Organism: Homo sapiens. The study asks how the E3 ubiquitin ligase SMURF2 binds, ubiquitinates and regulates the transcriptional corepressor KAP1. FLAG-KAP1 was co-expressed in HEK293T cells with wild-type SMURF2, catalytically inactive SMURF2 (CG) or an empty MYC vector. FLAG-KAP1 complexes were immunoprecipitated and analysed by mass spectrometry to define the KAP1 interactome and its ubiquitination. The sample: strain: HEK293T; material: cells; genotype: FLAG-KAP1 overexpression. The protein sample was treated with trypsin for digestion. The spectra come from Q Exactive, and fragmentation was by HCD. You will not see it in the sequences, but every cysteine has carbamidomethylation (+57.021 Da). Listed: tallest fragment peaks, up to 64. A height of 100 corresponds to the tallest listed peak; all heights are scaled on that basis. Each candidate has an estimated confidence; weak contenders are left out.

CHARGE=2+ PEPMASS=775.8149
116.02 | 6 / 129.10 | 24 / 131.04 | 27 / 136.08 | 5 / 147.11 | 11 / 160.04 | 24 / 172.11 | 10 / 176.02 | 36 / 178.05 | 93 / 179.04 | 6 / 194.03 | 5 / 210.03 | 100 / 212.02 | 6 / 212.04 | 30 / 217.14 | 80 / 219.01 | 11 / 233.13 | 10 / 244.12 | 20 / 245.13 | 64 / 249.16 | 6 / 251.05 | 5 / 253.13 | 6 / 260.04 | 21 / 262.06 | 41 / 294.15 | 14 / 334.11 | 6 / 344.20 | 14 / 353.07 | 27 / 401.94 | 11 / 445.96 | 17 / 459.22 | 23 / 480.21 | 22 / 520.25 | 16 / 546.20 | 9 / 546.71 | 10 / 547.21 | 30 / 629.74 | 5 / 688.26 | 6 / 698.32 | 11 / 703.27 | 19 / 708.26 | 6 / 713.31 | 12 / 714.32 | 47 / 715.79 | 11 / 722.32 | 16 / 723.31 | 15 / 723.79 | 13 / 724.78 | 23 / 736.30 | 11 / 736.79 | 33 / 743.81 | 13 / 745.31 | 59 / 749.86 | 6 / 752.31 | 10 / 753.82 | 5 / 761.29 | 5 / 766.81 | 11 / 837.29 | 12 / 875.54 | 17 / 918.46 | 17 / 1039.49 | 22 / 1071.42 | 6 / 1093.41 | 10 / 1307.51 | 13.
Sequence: MIVDPVEPHGEM[Oxidation]K plus an iron(III) ion in place of three protons (+52.911 Da), site not determined (0.90)
From protein: Transcription intermediary factor 1-beta (TRIM28, Q13263); Residues: 378-390; Neutral mass: 1549.615 Da
Peak labels:
m/z 129.10: y1-H2O
m/z 147.11: y1
m/z 217.14: a2
m/z 245.13: b2
m/z 294.15: y2
m/z 334.11: GEM[Oxidation] internal
m/z 344.20: b3
m/z 480.21: y4
m/z 520.25: y9^2
m/z 708.26: b6
m/z 714.32: y6
m/z 743.81: precursor-CH4SO^2
m/z 766.81: precursor-H2O^2
m/z 837.29: b7
m/z 1039.49: y9
m/z 1071.42: b9